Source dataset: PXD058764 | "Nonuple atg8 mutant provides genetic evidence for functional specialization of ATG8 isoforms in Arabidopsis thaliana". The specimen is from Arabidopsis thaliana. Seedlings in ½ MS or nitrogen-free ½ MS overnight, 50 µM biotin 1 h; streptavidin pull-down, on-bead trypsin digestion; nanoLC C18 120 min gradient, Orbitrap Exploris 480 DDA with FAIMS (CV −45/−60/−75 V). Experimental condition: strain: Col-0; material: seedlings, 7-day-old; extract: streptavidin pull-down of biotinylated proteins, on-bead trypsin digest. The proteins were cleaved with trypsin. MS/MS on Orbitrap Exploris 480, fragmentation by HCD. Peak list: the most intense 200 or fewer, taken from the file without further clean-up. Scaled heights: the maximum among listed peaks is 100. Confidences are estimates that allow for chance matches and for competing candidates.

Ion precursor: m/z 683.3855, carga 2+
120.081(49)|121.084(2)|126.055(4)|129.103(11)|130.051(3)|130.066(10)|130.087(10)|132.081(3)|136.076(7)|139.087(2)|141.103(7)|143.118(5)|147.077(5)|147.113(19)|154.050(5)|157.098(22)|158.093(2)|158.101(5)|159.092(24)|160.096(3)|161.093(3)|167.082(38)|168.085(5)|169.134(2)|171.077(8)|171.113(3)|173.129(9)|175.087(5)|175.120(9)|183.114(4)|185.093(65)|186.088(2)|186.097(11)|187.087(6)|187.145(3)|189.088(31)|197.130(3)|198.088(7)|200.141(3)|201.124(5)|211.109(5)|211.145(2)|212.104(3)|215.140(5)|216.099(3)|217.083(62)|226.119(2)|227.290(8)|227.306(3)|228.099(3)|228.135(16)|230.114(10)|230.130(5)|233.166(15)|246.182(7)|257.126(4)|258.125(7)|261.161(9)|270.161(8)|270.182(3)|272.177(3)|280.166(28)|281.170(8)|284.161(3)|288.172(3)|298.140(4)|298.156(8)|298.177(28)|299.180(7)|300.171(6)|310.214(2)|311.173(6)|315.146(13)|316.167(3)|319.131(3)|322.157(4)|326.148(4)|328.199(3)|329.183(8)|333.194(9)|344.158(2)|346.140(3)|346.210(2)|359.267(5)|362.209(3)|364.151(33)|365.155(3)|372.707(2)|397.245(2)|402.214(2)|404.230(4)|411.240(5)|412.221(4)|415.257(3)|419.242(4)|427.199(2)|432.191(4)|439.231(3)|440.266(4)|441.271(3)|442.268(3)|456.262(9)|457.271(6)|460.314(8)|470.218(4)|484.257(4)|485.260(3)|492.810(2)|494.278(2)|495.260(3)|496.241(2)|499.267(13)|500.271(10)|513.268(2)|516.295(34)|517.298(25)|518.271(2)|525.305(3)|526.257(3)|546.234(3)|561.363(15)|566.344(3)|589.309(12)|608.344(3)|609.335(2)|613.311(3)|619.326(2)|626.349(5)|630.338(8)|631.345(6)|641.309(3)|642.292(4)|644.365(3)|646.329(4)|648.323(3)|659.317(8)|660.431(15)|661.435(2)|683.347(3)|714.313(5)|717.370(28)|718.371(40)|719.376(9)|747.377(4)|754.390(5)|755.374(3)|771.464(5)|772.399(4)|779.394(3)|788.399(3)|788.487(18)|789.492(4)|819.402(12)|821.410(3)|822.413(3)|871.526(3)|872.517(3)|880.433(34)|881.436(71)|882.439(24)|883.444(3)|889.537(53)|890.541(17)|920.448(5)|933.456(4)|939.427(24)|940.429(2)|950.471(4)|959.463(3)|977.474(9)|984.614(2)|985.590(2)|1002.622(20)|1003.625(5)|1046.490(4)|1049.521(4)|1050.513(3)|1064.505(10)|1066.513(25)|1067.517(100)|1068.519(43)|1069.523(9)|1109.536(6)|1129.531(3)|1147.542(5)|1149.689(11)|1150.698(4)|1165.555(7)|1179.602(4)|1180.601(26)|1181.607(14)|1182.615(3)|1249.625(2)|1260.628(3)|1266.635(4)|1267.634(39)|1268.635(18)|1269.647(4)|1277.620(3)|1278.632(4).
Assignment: SEFLTQVTTLVK, probability 99%
Modifications: none
Formula: C62H104N14O20
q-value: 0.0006
Specificity: one end was not made by the enzyme
Order not shown by the fragments: S1-E2
Ions assigned:
* 147.11 = y1
* 246.18 = y2
* 359.27 = y3
* 460.31 = y4
* 561.36 = y5
* 660.43 = y6
* 788.49 = y7
* 889.54 = y8
* 1002.62 = y9
* 1149.69 = y10
* 217.08 = b2
* 364.15 = b3
* 129.10 = y1-H2O
* 130.09 = y1-NH3
* 771.46 = y7-NH3
* 871.53 = y8-H2O
* 872.52 = y8-NH3
* 984.61 = y9-H2O
* 985.59 = y9-NH3
* 492.81 = y9-H2O^2
* 566.34 = y10-H2O^2
* 346.14 = b3-H2O
* 189.09 = a2
* 311.17 = int(TQV-H2O)
* 329.18 = int(TQV)
* 362.21 = int(FLT)
* 415.26 = int(VTTL)
* 442.27 = int(LTQV)
* 120.08 = imm F
* 121.08 = imm F M+1
* 365.16 = b3 M+1
* 661.44 = y6 M+1
* 789.49 = y7 M+1
* 890.54 = y8 M+1
* 1003.63 = y9 M+1
* 1150.70 = y10 M+1